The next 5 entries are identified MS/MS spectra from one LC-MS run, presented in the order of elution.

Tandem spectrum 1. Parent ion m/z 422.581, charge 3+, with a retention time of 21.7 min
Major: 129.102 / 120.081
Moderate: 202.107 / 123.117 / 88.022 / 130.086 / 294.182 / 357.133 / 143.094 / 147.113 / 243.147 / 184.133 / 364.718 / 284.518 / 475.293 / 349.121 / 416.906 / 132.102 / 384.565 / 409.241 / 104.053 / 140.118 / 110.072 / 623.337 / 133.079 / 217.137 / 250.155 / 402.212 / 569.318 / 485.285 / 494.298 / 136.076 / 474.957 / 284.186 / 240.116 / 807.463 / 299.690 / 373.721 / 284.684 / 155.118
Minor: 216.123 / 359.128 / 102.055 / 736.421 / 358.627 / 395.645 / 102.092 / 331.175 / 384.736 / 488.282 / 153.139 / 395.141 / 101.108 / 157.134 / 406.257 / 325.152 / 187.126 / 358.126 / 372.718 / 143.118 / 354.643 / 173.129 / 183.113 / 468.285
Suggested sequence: KAMKALESIFK (0.99)
Elemental formula: C58H100N14O15S; Theoretical neutral mass: 1264.7213 Da; From protein: Dedicator of cytokinesis protein 1 (DOCK1, Q14185); Residues: 737-747; Order taken from the database: A2-M3, S8-I9
What each peak is: {"y1-H2O+": 129.102, "F immonium": 120.081, "y1-NH3+": 130.086, "y2+": 294.182, "y1+": 147.113, "precursor-NH3+++": 416.906, "M immonium": 104.053, "y5+": 623.337, "y10++": 569.318, "y4+": 494.298, "y7+": 807.463, "E immonium": 102.055, "y6+": 736.421, "b3+": 331.175, "a1+": 101.108, "b2-NH3+": 183.113, "y8++": 468.285}

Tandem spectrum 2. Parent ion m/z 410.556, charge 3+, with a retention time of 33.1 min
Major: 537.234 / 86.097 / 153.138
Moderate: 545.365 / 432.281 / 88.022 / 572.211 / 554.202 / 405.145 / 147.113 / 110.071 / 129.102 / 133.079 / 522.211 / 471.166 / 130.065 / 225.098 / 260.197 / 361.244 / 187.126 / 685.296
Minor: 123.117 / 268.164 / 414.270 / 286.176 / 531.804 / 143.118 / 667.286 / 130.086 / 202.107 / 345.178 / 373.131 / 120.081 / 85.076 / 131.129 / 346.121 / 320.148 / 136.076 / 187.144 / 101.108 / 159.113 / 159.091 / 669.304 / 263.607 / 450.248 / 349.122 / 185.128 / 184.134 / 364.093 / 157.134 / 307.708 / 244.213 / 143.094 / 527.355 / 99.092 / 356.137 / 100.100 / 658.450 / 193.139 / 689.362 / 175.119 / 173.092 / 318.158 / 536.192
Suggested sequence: HSMDTLLATLK (0.99)
Elemental formula: C53H92N14O17S; Theoretical neutral mass: 1228.6486 Da; From protein: Copper transport protein ATOX1 (ATOX1, O00244); Residues: 46-56; Order taken from the database: H1-S2
What each peak is: {"L/I immonium": 86.097, "y5+": 545.365, "y4+": 432.281, "b5+": 572.211, "b5-H2O+": 554.202, "y1+": 147.113, "H immonium": 110.071, "y1-H2O+": 129.102, "b4+": 471.166, "b2+": 225.098, "y2+": 260.197, "y3+": 361.244, "b6+": 685.296, "internal LAT-H2O": 268.164, "y4-H2O+": 414.270, "internal LAT": 286.176, "b6-H2O+": 667.286, "y1-NH3+": 130.086, "K immonium": 101.108, "internal LA": 185.128, "internal LA-CO": 157.134, "y5-H2O+": 527.355, "b3+": 356.137, "y6+": 658.450, "internal AT": 173.092}

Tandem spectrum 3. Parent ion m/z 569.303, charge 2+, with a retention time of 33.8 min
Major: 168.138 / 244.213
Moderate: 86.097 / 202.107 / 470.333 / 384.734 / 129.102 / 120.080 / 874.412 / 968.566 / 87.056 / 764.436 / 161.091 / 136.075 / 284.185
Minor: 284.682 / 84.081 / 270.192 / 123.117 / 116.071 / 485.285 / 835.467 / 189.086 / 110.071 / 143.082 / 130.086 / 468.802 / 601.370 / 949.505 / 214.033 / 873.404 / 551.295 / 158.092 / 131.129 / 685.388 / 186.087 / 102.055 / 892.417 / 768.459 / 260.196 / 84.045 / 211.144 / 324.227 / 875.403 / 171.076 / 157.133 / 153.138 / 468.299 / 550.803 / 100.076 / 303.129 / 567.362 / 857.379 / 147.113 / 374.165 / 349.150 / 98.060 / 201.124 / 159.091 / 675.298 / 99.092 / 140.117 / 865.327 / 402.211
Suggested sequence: STNAYMPLLK (0.99)
Elemental formula: C51H84N12O15S; Theoretical neutral mass: 1136.5900 Da; From protein: tRNA (guanosine(18)-2'-O)-methyltransferase TARBP1 (TARBP1, Q13395); Residues: 678-687; Order taken from the database: S1-T2, P7-L8
What each peak is: {"L/I immonium": 86.097, "y4+": 470.333, "y1-H2O+": 129.102, "N immonium": 87.056, "y6+": 764.436, "a2+": 161.091, "Y immonium": 136.075, "K-NH3 immonium": 84.081, "y7+": 835.467, "b2+": 189.086, "y1-NH3+": 130.086, "y5+": 601.370, "y8+": 949.505, "y2+": 260.196, "internal PLL": 324.227, "b2-H2O+": 171.076, "b3+": 303.129, "y1+": 147.113, "b4+": 374.165, "internal NAY": 349.150}

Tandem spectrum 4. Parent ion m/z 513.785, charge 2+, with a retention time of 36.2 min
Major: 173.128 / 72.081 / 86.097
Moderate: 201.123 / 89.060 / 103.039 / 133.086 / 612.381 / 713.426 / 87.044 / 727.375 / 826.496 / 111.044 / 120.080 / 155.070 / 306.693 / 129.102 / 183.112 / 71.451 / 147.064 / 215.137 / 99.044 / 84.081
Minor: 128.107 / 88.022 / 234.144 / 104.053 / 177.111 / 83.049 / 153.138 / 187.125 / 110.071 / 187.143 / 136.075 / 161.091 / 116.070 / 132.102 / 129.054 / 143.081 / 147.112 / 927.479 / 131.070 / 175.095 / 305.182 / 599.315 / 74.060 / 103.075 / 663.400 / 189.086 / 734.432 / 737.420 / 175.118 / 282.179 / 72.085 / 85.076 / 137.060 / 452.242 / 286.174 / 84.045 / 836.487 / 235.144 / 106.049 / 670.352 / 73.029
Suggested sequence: VTVGAFFASK (0.99)
Elemental formula: C49H75N11O13; Theoretical neutral mass: 1025.5546 Da; From protein: Bcl-2-like protein 2 (BCL2L2, Q92843); Residues: 184-193; Order taken from the database: none
What each peak is: {"a2+": 173.128, "V immonium": 72.081, "b2+": 201.123, "y7+": 727.375, "F immonium": 120.080, "y1-H2O+": 129.102, "b2-H2O+": 183.112, "K-NH3 immonium": 84.081, "y2+": 234.144, "y1+": 147.112, "y9+": 927.479, "y3+": 305.182, "y5+": 599.315, "T immonium": 74.060, "b3-H2O+": 282.179, "y6+": 670.352}

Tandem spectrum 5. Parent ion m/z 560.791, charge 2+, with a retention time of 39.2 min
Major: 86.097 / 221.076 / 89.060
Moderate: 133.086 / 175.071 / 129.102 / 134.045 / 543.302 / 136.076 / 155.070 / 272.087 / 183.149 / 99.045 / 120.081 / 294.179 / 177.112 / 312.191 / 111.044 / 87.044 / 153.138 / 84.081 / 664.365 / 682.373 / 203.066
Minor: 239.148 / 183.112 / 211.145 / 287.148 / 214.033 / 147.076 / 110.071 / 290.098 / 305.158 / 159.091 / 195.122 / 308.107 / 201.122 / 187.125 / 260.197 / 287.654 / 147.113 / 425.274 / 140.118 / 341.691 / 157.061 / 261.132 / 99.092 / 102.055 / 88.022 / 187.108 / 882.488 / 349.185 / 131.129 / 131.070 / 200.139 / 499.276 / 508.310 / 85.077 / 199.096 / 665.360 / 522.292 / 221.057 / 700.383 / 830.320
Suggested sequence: PLTITSSLSSD (0.95)
Elemental formula: C47H81N11O20; Theoretical neutral mass: 1119.5659 Da; From protein: Alpha-crystallin B chain (CRYAB, P02511); Residues: 130-140; Order taken from the database: P1-L2, T5-S7
What each peak is: {"L/I immonium": 86.097, "y2+": 221.076, "y1+": 134.045, "a2+": 183.149, "b3-H2O+": 294.179, "b3+": 312.191, "b7-H2O+": 682.373, "y2-H2O+": 203.066, "b2+": 211.145, "y3-H2O+": 290.098, "y3+": 308.107, "b4+": 425.274, "b9-H2O+": 882.488, "b5-H2O+": 508.310, "b7+": 700.383}

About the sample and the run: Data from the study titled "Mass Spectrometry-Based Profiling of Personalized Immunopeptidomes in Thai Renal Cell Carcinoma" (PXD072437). Organism(s): Homo sapiens. Experimental condition: material: kidney tumour tissue; clinical group: renal cell carcinoma; extract: HLA class I immunopeptides (W6/32 immunoprecipitation); fraction: 5. The peptides were analyzed without enzymatic digestion. Acquisition was done on Q Exactive HF.